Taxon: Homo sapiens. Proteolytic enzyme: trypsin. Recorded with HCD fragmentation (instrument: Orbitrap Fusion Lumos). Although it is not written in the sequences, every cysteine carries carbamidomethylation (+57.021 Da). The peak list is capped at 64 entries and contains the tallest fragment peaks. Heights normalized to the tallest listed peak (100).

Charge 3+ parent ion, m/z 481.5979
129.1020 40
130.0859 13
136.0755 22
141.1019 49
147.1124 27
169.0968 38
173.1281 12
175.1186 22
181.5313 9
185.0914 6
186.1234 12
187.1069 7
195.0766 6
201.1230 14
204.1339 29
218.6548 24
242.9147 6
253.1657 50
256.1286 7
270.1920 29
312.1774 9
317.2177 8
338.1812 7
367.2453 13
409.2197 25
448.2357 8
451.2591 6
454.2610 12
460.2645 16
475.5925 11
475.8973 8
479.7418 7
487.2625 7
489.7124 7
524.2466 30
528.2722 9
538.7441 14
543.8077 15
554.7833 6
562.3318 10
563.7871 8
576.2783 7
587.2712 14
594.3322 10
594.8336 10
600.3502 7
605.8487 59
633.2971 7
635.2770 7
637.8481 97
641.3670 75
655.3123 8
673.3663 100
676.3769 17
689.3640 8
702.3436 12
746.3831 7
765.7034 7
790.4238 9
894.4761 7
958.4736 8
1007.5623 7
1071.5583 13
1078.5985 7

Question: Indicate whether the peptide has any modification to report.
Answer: Yes; oxidation on M10.

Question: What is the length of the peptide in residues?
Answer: Its length is 14 residues.

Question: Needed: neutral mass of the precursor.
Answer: Neutral mass: 1441.772 Da; formula: (m/z − 1.00728) × 3.

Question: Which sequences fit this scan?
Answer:
1) PASTIARPNM[+15.9949]ALGK (near certain)

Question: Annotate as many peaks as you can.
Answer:
129.1020,y1-H2O
130.0859,y1-NH3
141.1019,a2
147.1124,y1
169.0968,b2
186.1234,y2-H2O
187.1069,y2-NH3
204.1339,y2
256.1286,b3
317.2177,y3
460.2645,prec-CH4SO+++
475.5925,prec-H2O+++
487.2625,y9++
528.2722,b10++
543.8077,y10++
554.7833,b11-H2O++
562.3318,y11-CH4SO++
563.7871,b11++
594.3322,y11++
594.8336,y11++ M+1
605.8487,y12-CH4SO++
637.8481,y12++
641.3670,y13-CH4SO++
673.3663,y13++
746.3831,y7